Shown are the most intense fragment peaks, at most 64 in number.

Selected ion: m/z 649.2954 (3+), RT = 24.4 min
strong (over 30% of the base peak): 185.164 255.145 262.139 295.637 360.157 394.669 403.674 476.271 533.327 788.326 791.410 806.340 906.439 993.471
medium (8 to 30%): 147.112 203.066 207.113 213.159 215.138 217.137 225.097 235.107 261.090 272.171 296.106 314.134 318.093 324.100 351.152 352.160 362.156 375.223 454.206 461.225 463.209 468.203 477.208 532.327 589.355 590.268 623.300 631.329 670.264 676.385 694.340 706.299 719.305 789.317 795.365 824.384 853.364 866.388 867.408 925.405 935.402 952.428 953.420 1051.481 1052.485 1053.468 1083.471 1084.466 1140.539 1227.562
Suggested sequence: HSHVEESFSDDSITIDK
Estimated confidence: almost certain
Molecular formula: C82H124N22O33
Error: -2.9 ppm
Share of listed intensity explained: 62%
Backbone bonds with an ion: 15 of 16
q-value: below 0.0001
Protein: Uncharacterized protein (NEZAVI_LOCUS840, A0A9P0H1Y7)
Location: 301-317
Species: Nezara viridula
Precursor neutral mass: 1944.864 Da
Order taken from the database: H1-S2
Fragment assignments: 147.112 [y1]; 203.066 [int. SD]; 207.113 [int. SF-CO]; 215.138 [int. IT]; 225.097 [b2]; 235.107 [int. SF]; 262.139 [y2]; 295.637 [b5++]; 318.093 [int. SDD]; 351.152 [b6-H2O++]; 360.157 [b6++]; 362.156 [b3]; 375.223 [y3]; 394.669 [b7-H2O++]; 403.674 [b7++]; 461.225 [b4]; 468.203 [b8-H2O++]; 476.271 [y4]; 477.208 [b8++]; 589.355 [y5]; 590.268 [b5]; 670.264 [b12-H2O++]; 676.385 [y6]; 719.305 [b6]; 788.326 [b7-H2O]; 791.410 [y7]; 806.340 [b7]; 906.439 [y8]; 935.402 [b8-H2O]; 993.471 [y9]; 1140.539 [y10]; 1227.562 [y11]

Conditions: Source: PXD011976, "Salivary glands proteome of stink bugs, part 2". The sample material stems from Nezara viridula. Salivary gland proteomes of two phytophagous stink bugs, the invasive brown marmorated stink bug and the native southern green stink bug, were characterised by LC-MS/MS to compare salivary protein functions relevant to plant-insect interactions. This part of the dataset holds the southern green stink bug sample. The digesting enzyme was trypsin. Mass spectrometer used: Q Exactive Plus.